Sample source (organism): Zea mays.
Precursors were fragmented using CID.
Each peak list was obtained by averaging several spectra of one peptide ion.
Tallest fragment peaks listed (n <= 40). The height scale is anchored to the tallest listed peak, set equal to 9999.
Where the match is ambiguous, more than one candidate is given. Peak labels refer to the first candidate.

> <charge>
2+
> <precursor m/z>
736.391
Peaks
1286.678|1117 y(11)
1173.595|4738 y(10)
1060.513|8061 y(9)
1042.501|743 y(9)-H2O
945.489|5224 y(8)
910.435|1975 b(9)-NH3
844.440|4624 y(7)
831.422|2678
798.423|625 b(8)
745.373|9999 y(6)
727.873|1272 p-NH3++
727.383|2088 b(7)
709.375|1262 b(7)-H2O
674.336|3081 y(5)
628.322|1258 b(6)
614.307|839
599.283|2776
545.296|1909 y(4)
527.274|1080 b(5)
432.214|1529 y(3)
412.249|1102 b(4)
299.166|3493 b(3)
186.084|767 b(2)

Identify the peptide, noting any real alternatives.
1. GQILDTVAEIQER	high